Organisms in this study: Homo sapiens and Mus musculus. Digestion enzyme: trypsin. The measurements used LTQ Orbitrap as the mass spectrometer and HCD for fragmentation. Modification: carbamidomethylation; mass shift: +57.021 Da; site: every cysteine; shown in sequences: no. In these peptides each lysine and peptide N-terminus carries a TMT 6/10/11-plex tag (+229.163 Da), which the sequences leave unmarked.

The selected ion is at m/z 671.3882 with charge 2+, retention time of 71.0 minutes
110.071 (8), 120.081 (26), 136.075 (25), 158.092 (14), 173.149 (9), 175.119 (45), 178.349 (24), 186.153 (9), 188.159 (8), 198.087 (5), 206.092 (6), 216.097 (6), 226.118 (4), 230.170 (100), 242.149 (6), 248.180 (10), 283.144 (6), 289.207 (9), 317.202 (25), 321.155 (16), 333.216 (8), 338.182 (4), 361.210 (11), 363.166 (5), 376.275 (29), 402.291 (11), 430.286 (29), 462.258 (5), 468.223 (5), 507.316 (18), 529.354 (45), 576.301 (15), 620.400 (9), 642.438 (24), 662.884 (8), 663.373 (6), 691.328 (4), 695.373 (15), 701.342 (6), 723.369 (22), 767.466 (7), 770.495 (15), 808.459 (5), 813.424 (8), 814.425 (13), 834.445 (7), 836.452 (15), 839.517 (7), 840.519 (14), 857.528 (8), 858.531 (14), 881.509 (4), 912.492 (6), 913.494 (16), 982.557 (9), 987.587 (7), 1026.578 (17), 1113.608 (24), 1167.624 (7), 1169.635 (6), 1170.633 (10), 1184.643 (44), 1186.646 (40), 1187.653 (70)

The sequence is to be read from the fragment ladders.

Precursor: m/z 671.3882; charge: 2+; neutral mass: 1340.762 Da.

The y-ion series, read from the C-terminus, with a start of 19.018 (water plus a proton):
y1 175.119: +156.101 = R
y2 338.182: +163.063 = Y
y(n) 813.424: +475.242 = a gap, left open
y(n) 912.492: +99.068 = V
Whole peptide (MH+) minus the last y ion: 429.28 = possibly L/I + S, or T + V, after taking off the terminal +229.16

Take a proton (1.007) as the start and read the b series from the N-terminus:
b1 317.202: +316.195 = S with the terminal +229.16
b2 430.286: +113.084 = L/I
b3 529.354: +99.068 = V
b4 642.438: +113.084 = L/I
b5 770.495: +128.057 = Q
b6 857.528: +87.033 = S
Gap from the last b ion to MH+ - H2O: 466.23 = a gap, left open

From b 857.528, y 338.182 and the neutral mass: 147.07 = F

Match = SIVLQSFYR, mass (calc.) = 1340.766 Da. Telling L from I takes more than these masses.

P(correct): 99%
Fragment ions: 175.12 is y(1); 338.18 is y(2); 813.42 is y(6); 912.49 is y(7); 317.20 is b(1); 430.29 is b(2); 529.35 is b(3); 642.44 is b(4); 770.50 is b(5); 857.53 is b(6); 158.09 is y(1)-NH3; 321.16 is y(2)-NH3; 468.22 is y(3)-NH3; 839.52 is b(6)-H2O; 289.21 is a(1); 402.29 is a(2); 363.17 is int(QSF); 120.08 is imm. F; 136.08 is imm. Y; 230.17 is intact tag